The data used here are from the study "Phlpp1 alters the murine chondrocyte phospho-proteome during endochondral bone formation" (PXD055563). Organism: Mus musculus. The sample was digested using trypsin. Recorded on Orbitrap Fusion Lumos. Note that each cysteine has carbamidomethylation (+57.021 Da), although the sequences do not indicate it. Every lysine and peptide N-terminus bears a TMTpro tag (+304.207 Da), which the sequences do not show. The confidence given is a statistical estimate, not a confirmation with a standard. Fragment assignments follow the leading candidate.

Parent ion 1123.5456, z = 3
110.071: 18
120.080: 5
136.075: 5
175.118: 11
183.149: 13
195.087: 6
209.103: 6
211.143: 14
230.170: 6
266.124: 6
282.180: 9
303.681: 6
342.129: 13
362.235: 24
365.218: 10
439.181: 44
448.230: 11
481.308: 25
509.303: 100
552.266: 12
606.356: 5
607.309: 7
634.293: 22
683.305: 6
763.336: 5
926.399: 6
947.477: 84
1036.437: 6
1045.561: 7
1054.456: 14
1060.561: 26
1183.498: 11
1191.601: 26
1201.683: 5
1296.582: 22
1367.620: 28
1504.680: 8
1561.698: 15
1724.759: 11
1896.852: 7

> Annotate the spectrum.
m/z 175.118: y(1) +R
m/z 448.230: y(3) +SW
m/z 634.293: y(5) +GE
m/z 763.336: y(6) +E
m/z 926.399: y(7) +Y
m/z 1054.456: y(8) +Q
m/z 1183.498: y(9) +E
m/z 1296.582: y(10) +L
m/z 1367.620: y(11) +A
m/z 1504.680: y(12) +H
m/z 1561.698: y(13) +G
m/z 1724.759: y(14) +Y
m/z 1896.852: y(16) +TA
m/z 362.235: b(1) +G
m/z 509.303: b(2) +F
m/z 606.356: b(3) +P
m/z 947.477: b(6) +PED
m/z 1060.561: b(7) +L
m/z 1191.601: b(8) +M
m/z 1036.437: y(8)-H2O
m/z 481.308: a(2)
m/z 183.149: internal PL-CO
m/z 195.087: internal GH
m/z 209.103: internal HA
m/z 211.143: internal PL
m/z 266.124: internal GHA
m/z 282.180: internal PLA
m/z 342.129: internal PED
m/z 439.181: internal PPED
m/z 552.266: internal PPEDL
m/z 683.305: internal PPEDLM
m/z 110.071: H immonium
m/z 120.080: F immonium
m/z 136.075: Y immonium

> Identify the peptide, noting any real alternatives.
GFPPEDLMPLATAYGHALEQYEGESWR
Probability: 99%
Lower-ranked matches: none found

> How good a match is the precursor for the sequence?
From the calculated m/z, 1123.5454, an error of +0.2 ppm follows.

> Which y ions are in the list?
y1, y3, y5, y6, y7, y8, y9, y10, y11, y12, y13, y14 and y16.

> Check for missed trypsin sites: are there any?
No.

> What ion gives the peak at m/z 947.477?
That's b(6) at m/z 947.477, in other words the first 6 residues (GFPPED), charge 1+.